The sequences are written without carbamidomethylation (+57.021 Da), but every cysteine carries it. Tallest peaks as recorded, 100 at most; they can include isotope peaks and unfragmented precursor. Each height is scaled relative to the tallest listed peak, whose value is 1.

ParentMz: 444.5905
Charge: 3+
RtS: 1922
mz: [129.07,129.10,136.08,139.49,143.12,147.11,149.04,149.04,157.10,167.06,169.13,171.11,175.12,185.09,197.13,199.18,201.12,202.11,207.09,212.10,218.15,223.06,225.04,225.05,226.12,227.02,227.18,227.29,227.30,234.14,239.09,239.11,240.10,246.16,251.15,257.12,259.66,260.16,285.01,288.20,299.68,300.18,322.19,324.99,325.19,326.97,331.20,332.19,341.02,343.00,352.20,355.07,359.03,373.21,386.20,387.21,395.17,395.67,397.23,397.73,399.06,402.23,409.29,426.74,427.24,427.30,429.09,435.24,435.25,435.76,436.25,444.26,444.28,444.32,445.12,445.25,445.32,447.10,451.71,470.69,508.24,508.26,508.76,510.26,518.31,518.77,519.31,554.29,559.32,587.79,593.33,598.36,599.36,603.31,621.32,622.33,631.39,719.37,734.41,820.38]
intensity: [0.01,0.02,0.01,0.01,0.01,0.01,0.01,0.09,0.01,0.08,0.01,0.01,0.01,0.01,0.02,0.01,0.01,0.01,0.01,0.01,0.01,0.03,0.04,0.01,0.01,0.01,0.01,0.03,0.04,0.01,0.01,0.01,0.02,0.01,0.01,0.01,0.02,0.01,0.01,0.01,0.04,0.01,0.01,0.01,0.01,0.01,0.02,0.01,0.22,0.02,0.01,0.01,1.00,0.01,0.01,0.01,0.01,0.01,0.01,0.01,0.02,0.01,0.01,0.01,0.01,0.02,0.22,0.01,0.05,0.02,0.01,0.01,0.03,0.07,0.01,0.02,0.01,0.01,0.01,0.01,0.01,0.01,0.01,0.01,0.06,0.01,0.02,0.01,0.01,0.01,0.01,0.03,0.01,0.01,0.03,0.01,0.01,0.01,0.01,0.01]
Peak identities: 147.11 -> y1 +K, 234.14 -> y2 +S, 331.20 -> y3 +P, 402.23 -> y4 +A, 598.36 -> y6 +PV, 299.68 -> y6(2+), 508.24 -> b4, 621.32 -> b5 +L, 734.41 -> b6 +L, 593.33 -> b11(2+), 129.10 -> y1-18, 157.10 -> y3-18(2+), 603.31 -> b5-18, 136.08 -> immonium Y, 300.18 -> y6(2+)+i, 599.36 -> y6+i, 622.33 -> b5+i
First choice: KSEYLLPVAPSK (confidence 85%)
Modifications: none
Formula: C62H102N14O18
Precursor mass error: +0.0 ppm
Share of listed intensity explained: 8%
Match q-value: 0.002
From protein: Myosin light chain kinase, smooth muscle (MYLK, Q15746)
Residues: 608-619
Organism: Homo sapiens
Residues whose order the peaks leave open: K1-Y4, P7-V8

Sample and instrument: Sample: Homo sapiens. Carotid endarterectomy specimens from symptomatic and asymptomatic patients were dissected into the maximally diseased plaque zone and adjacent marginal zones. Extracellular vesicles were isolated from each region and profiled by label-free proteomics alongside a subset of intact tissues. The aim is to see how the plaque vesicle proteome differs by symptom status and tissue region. Protease: trypsin. Instrument: Orbitrap Exploris 480; fragmentation: HCD.